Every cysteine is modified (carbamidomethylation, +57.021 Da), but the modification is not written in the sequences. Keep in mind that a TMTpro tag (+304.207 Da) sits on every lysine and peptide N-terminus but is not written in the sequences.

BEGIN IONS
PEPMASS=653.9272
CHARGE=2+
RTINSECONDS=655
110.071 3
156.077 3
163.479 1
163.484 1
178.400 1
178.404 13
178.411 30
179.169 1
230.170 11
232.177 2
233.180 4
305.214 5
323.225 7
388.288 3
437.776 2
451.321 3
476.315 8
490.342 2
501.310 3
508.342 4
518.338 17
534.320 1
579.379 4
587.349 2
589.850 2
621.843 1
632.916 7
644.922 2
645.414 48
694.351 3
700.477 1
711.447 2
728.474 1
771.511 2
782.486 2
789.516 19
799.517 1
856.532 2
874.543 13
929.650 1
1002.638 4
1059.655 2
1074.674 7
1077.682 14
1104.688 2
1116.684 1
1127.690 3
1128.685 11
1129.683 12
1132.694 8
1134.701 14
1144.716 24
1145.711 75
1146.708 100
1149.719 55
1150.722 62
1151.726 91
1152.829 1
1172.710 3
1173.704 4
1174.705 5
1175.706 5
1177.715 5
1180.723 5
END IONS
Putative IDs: {"GRPIAGK": 0.90}
Modifications: only the fixed ones | Molecular formula: C46[13C]14H105N13[15N]4O14 | Calculated monoisotopic mass: 1305.8378 Da | Precursor error: +1.6 ppm | Intensity explained: 16% | Backbone bonds with an ion: 4 of 6 | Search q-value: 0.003 | Source protein: Copper chaperone for superoxide dismutase (CCS, O14618) | Location: 256-262 | Order not fixed by the main ion series: G1-R2, P3-I4
Peaks accounted for: 305.214 (cleaved tag) | 451.321 (y1) | 490.342 (a2) | 501.310 (b2-NH3) | 508.342 (y2) | 518.338 (b2) | 579.379 (y3) | 644.922 (prec-H2O 2+) | 645.414 (prec-NH3 2+) | 700.477 (a4) | 711.447 (b4-NH3) | 728.474 (b4) | 771.511 (a5) | 782.486 (b5-NH3) | 789.516 (y5) | 799.517 (b5) | 856.532 (b6)

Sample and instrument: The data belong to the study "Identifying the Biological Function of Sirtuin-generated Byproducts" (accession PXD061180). The specimen is from Homo sapiens. The sample: strain: HCT116; material: cell lysate; extract: soluble fraction after 48-58 °C heat gradient; multiplexed treatments: water control, O-acetyl-ADP-ribose, ADP-ribose, nicotinamide, NAD, AMP (1 mM each). Protein digestion was performed with trypsin. Spectra were acquired by HCD fragmentation; the instrument was Orbitrap Fusion Lumos.